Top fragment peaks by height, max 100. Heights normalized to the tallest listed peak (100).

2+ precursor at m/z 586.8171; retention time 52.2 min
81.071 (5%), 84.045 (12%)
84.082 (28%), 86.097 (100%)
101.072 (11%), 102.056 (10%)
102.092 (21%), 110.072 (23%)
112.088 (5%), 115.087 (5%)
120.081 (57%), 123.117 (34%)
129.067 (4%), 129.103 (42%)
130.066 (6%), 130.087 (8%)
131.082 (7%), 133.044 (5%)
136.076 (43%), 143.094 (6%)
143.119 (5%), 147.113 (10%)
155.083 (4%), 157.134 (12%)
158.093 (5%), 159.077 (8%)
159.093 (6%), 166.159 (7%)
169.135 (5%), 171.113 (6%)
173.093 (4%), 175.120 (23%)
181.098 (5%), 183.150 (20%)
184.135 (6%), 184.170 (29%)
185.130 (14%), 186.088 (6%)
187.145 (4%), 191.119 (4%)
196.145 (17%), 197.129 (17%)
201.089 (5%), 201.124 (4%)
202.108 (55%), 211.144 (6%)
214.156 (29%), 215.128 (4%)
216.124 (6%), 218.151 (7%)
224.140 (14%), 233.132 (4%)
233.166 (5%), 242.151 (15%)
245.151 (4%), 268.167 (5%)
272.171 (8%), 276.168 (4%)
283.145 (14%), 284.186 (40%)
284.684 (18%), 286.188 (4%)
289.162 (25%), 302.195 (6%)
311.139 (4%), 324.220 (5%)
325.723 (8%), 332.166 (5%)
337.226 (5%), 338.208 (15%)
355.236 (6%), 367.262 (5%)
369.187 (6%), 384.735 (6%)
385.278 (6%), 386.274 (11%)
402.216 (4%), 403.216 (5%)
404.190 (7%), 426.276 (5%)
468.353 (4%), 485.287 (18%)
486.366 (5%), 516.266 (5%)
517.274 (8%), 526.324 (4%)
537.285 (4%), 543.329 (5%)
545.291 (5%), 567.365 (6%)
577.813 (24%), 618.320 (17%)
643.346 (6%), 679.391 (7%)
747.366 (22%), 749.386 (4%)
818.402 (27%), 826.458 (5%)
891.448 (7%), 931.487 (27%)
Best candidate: QLLAETLDGGR
Est. probability: 99%
Modifications: none
Molecular formula: C49H85N15O18
Monoisotopic mass: 1171.6197 Da
Precursor error: -0.0 ppm
Share of listed intensity explained: 33%
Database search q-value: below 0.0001
Measured neutral mass: 1171.620 Da
Residues whose order the peaks leave open: Q1-L2
Fragment annotation: 175.120 y1 +R, 289.162 y3 +GG, 404.190 y4 +D, 517.274 y5 +L, 618.320 y6 +T, 747.366 y7 +E, 818.402 y8 +A, 931.487 y9 +L, 242.151 b2 +QL, 355.236 b3 +L, 426.276 b4 +A, 158.093 y1-NH3, 224.140 b2-H2O, 337.226 b3-H2O, 338.208 b3-NH3, 101.072 a1, 214.156 a2, 577.813 parent-H2O²⁺, 84.045 immonium E-H2O, 86.097 immonium L/I, 102.056 immonium E, 112.088 immonium R-NH3

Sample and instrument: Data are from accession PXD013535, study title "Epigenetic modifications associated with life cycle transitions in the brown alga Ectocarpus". Taxon: Ectocarpus siliculosus. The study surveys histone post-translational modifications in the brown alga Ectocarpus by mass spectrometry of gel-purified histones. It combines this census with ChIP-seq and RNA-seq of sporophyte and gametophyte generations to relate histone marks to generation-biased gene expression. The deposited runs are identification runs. Sample details: strain: Ec32; material: histones from isolated nuclei; extract: acid-extracted histones, SDS-PAGE gel band, protease digest. The enzyme used for digestion was trypsin. Instrument: Q Exactive HF-X, HCD.